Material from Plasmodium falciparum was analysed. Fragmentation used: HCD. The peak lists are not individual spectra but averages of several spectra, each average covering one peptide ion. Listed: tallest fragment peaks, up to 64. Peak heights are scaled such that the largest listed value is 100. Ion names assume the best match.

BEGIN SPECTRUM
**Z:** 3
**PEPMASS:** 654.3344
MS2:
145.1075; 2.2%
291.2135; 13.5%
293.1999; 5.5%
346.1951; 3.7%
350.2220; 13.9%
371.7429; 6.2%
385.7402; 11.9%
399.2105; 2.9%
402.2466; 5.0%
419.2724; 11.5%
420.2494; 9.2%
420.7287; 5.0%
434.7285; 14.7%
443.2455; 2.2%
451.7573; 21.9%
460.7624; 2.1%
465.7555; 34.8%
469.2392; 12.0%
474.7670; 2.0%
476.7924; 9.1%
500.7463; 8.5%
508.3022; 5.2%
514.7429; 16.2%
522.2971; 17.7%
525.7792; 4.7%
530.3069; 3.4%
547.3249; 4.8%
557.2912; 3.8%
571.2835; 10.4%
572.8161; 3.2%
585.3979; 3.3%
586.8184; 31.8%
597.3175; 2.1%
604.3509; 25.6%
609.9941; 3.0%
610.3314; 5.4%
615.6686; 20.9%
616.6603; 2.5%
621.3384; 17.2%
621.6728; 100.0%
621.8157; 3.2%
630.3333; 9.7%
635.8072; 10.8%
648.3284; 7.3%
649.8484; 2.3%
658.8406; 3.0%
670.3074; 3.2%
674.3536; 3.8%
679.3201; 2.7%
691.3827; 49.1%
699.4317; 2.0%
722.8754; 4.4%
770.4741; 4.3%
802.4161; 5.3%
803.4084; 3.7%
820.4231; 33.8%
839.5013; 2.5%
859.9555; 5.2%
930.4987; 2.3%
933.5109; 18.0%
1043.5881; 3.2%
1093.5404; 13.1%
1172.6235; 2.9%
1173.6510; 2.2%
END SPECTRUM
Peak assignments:
cleaved tag: 145.1075
y1: 291.2135
b3-H3PO4^2+: 293.1999
y5^2+: 346.1951
b4-H3PO4^2+: 350.2220
b5-H3PO4^2+: 385.7402
b4^2+: 399.2105
y2-NH3: 402.2466
y2: 419.2724
b5^2+: 434.7285
b6-H3PO4^2+: 465.7555
b6^2+: 514.7429
b7-H3PO4^2+: 522.2971
y3-NH3: 530.3069
y3: 547.3249
b7^2+: 571.2835
b3-H3PO4: 585.3979
b8-H3PO4^2+: 586.8184
y4: 604.3509
precursor-H3PO4^3+: 621.6728
b9-H3PO4^2+: 630.3333
b8^2+: 635.8072
precursor-H2O^3+: 648.3284
b10-H3PO4^2+: 658.8406
y5-NH3: 674.3536
b9^2+: 679.3201
y5: 691.3827
b4-H3PO4: 699.4317
b11-H3PO4^2+: 722.8754
b5-H3PO4: 770.4741
y6-H2O: 802.4161
y6-H2O M+1: 803.4084
y6: 820.4231
b6-H3PO4: 930.4987
y7: 933.5109
b7-H3PO4: 1043.5881
y8: 1093.5404
b8-H3PO4: 1172.6235
Rank 1: [iTRAQ4plex]-K[iTRAQ4plex]VS[Phospho]NAC[Carbamidomethyl]LESGQQK[iTRAQ4plex]
ID confidence: 99%
Elemental formula: C70[13C]9H138N22[15N]3O28PS; Theoretical neutral mass: 1959.9814 Da; Order taken from the database: K1-N4